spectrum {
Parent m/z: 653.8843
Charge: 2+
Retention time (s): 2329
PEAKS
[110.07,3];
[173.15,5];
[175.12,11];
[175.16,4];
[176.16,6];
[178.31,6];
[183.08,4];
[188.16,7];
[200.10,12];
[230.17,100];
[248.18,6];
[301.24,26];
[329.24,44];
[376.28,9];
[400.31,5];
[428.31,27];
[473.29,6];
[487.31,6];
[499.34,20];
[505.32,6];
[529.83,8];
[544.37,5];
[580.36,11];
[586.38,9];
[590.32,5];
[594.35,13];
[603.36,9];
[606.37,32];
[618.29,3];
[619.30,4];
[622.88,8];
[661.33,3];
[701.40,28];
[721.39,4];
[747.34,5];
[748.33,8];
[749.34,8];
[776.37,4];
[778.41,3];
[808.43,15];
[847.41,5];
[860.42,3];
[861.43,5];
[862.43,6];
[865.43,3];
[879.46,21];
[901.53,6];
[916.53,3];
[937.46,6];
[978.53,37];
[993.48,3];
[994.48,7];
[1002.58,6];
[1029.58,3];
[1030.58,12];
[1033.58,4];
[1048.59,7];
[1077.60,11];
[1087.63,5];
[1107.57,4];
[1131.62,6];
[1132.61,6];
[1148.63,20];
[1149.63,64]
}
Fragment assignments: y3 +K[TMT6plex]ET (606.37), y4 +D (721.39), y5 +S (808.43), y6 +A (879.46), y7 +V (978.53), b1 +[TMT6plex]-V (329.24), b2 +V (428.31), b3 +A (499.34), b4 +S (586.38), b5 +D (701.40), b6²⁺ +K[TMT6plex] (529.83), b7²⁺ +E (594.35), y6-NH3 (862.43), a1 (301.24), a2 (400.31), cleaved tag (230.17)
First choice: [TMT6plex]-VVASDK[TMT6plex]ET (very strong, 99%)
Bond coverage: 7 of 7 | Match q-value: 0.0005 | Protein's organism: Mus musculus | Observed mass: 1305.754 Da | Termini: one end was not made by the enzyme

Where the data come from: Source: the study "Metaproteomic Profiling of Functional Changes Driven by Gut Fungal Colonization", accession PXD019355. In terms of species, the sample is from Mus musculus. Gnotobiotic mice were colonized with a bacterial consortium, a fungal consortium, both, or kept germ-free to study how gut fungi change the host proteome. Jejunal tissue was analysed with TMT 6-plex labelling, with several samples mixed in each run. Conditions of this sample: material: jejunal tissue. The protease used was trypsin. Instrument and fragmentation method: Orbitrap Fusion Lumos, HCD.